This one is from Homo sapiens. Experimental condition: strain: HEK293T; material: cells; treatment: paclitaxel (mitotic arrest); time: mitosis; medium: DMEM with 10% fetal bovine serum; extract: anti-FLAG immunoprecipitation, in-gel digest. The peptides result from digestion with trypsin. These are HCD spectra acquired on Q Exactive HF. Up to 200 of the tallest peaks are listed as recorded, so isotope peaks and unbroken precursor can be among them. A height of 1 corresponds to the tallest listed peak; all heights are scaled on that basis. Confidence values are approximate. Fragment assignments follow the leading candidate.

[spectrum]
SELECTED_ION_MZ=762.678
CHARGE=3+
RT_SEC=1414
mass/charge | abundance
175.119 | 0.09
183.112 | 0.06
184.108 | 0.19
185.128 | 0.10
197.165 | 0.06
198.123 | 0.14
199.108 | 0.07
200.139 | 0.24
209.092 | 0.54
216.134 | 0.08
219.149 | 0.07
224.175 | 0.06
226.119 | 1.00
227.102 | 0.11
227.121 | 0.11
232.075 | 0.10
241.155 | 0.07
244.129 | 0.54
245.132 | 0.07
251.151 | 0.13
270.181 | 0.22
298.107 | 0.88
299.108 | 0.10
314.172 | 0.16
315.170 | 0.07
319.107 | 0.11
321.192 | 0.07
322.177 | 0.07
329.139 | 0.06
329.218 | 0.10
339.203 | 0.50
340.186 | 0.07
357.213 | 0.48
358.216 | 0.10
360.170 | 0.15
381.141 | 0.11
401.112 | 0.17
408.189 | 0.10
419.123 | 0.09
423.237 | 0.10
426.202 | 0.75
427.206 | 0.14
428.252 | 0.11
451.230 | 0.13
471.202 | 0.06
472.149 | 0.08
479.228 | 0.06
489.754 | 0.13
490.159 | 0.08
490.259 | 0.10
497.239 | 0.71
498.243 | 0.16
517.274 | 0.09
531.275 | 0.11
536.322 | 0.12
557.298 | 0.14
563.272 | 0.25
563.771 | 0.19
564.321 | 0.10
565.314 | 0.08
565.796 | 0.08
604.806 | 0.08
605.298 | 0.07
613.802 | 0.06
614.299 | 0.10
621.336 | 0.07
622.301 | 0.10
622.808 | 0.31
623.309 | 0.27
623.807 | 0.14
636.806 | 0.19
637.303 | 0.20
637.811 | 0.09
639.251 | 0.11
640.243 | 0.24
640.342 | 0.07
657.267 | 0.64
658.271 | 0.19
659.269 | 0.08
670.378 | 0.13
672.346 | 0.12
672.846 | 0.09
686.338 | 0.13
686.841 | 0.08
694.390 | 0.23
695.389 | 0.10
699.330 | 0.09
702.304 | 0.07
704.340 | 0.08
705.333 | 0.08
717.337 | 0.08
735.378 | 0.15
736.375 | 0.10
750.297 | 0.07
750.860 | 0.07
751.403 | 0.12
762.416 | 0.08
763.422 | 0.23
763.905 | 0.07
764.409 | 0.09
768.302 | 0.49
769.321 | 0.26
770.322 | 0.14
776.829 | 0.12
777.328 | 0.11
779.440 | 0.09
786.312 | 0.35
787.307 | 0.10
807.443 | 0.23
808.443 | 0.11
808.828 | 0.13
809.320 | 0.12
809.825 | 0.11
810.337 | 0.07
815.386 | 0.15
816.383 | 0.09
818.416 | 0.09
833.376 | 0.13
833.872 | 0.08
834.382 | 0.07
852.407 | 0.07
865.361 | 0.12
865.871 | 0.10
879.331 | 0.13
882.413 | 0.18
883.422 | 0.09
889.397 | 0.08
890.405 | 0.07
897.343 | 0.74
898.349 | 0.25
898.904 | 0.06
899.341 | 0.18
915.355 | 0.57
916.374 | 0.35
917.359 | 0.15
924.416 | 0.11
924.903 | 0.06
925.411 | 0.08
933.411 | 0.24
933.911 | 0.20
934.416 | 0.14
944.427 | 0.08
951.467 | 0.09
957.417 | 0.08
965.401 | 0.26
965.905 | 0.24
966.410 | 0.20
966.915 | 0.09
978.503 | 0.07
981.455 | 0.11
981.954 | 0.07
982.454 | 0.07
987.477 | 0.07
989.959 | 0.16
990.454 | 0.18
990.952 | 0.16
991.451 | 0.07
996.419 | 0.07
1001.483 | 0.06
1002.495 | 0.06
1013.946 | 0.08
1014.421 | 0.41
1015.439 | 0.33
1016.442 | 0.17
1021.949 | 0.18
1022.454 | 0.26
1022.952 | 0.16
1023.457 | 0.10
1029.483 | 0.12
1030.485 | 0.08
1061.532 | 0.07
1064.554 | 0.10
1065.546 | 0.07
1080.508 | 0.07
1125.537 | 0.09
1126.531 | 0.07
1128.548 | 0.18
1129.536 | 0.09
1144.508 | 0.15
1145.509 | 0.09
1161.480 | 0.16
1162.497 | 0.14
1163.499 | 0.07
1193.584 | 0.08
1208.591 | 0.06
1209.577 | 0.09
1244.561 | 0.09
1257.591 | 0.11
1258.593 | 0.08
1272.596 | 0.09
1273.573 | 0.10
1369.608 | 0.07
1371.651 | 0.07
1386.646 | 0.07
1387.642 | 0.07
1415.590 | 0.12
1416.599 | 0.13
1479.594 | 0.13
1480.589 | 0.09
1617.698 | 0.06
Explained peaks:
298.107 y2 +C[Trioxidation]K
426.202 y3 +K
497.239 y4 +A
657.267 y5 +C[Carbamidomethyl]
329.139 y5^2
786.312 y6 +E
915.355 y7 +E
1014.421 y8 +V
1161.480 y9 +F
1479.594 y12 +GNM[Oxidation]
808.828 y13^2 +H
965.401 y16^2 +AEL
1021.949 y17^2 +L
244.129 b2 +DK
357.213 b3 +L
428.252 b4 +A
557.298 b5 +E
670.378 b6 +L
807.443 b7 +H
978.503 b9 +GN
489.754 b9^2
1125.537 b10 +M[Oxidation]
563.272 b10^2
1272.596 b11 +F
636.806 b11^2
686.338 b12^2 +V
750.860 b13^2 +E
815.386 b14^2 +E
408.189 y3-18
479.228 y4-18
640.243 y5-17
768.302 y6-18
897.343 y7-18
996.419 y8-18
1415.590 y12-64
776.829 y13-64^2
933.411 y16-64^2
989.959 y17-64^2
226.119 b2-18
227.102 b2-17
339.203 b3-18
340.186 b3-17
1061.532 b10-64
216.134 a2
329.218 a3
779.440 a7
185.128 LA internal
200.139 AK internal
232.075 C[Carbamidomethyl]A internal
251.151 LH internal
314.172 LAE internal
319.107 GNM[Oxidation] internal
360.170 C[Carbamidomethyl]AK internal
401.112 EEC[Carbamidomethyl]-18 internal
419.123 EEC[Carbamidomethyl] internal
451.230 AELH internal
490.159 EEC[Carbamidomethyl]A internal
227.121 b2-18+i
245.132 b2+i
299.108 y2+i
358.216 b3+i
427.206 y3+i
490.259 b9^2+i
498.243 y4+i
563.771 b10^2+i
637.303 b11^2+i
658.271 y5+i
659.269 y5+2i
686.841 b12^2+i
777.328 y13-64^2+i
808.443 b7+i
898.349 y7-18+i
933.911 y16-64^2+i
934.416 y16-64^2+2i
965.905 y16^2+i
966.410 y16^2+2i
966.915 y16^2+3i
990.454 y17-64^2+i
990.952 y17-64^2+2i
991.451 y17-64^2+3i
1022.454 y17^2+i
1022.952 y17^2+2i
1023.457 y17^2+3i
1126.531 b10+i
1416.599 y12-64+i
1480.589 y12+i
Best hit: DKLAELHGNM[Oxidation]FVEEC[Carbamidomethyl]AKC[Trioxidation]K
Match confidence: 30%
Not ruled out: none found
Neutral mass: 2285.012 Da